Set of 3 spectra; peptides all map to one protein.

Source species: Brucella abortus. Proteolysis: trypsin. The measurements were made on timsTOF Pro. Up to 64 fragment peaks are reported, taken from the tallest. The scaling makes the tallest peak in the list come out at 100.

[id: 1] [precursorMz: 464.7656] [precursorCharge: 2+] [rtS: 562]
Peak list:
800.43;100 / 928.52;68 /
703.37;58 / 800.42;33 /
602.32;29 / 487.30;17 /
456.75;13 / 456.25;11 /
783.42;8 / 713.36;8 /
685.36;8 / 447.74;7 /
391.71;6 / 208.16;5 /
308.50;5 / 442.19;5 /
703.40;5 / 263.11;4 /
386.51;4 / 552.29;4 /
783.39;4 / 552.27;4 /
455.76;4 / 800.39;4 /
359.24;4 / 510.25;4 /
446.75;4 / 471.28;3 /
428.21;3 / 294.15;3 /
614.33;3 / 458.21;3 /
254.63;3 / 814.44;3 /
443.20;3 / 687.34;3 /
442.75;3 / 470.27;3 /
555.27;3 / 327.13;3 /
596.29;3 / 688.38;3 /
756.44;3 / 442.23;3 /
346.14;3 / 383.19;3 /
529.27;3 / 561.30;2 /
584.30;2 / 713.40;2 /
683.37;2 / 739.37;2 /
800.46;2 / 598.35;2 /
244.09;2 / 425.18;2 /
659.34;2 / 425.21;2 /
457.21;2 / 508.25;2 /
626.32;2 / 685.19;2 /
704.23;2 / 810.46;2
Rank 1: KPTDQLAR [confident]
Fragment assignments: y(3) 359.24; y(4) 487.30; y(5) 602.32; y(6) 703.37; y(7) 800.43; b(4) 442.23; b(6) 683.37; y(4)-NH3 470.27; y(6)-H2O 685.36; y(7)-NH3 783.39; y(7)-H2O^2 391.71; b(4)-NH3 425.21; b(5)-H2O 552.27; precursor-H2O^2 455.76; precursor-NH3^2 456.25; precursor 928.52; DQ internal 244.09; DQLA internal 428.21; PTDQ internal 442.19; PTDQL internal 555.27

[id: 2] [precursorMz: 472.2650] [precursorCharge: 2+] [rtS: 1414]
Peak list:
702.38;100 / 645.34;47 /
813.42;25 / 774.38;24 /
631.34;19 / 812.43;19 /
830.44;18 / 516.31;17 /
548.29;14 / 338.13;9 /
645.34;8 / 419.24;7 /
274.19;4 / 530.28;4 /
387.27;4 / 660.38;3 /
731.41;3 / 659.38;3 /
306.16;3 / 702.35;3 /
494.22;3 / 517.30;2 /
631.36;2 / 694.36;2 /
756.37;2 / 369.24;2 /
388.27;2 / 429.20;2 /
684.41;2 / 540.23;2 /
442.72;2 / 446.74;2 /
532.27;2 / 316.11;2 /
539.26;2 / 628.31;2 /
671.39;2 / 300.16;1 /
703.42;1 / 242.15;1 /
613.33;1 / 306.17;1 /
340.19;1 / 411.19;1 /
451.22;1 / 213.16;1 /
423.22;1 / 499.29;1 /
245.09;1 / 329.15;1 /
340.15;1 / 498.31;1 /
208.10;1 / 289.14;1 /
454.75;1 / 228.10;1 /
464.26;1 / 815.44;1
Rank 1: LQADELVR [confident]
Fragment assignments: y(2) 274.19; y(3) 387.27; y(4) 516.31; y(5) 631.34; y(6) 702.38; y(7) 830.44; b(2) 242.15; y(4)-H2O 498.31; y(4)-NH3 499.29; y(5)-H2O 613.33; y(7)-H2O 812.43; y(7)-NH3 813.42; b(4)-NH3 411.19; b(5)-NH3 540.23; ADEL internal 429.20
Probable co-eluting peptide: AVEPELMR (2+), giving b(3) 300.16; y(2) 306.16; y(3) 419.24; y(4) 548.29; y(5) 645.34; y(6) 774.38

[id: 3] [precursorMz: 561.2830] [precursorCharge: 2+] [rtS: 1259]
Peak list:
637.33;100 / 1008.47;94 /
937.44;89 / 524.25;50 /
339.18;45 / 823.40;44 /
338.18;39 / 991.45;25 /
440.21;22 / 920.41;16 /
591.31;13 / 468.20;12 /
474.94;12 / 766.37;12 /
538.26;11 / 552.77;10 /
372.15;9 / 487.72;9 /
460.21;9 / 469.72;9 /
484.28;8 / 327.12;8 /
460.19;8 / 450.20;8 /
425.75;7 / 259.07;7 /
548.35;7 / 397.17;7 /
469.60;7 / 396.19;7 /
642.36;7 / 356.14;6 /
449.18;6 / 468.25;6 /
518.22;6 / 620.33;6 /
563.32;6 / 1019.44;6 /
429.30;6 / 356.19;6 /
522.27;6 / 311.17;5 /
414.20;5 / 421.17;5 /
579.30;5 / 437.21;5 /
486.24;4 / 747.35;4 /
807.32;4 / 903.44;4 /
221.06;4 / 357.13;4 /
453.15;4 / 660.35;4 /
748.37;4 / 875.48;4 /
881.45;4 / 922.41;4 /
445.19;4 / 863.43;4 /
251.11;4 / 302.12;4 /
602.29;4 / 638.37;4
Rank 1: IANGELADYR [confident]
Fragment assignments: y(2) 338.18; y(4) 524.25; y(5) 637.33; y(6) 766.37; y(7) 823.40; y(8) 937.44; y(9) 1008.47; b(4) 356.19; y(6)-H2O 748.37; y(8)-NH3 920.41; y(9)-NH3 991.45; precursor-NH3^2 552.77; ANGE internal 372.15

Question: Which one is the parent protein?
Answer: DgoK, 2-dehydro-3-deoxygalactonokinase (dgoK, Q579F6).

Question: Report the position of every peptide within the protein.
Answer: IANGELADYR (156-165), KPTDQLAR (230-237), LQADELVR (286-293).

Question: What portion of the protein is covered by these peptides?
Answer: 26 of 309 residues; coverage 8%.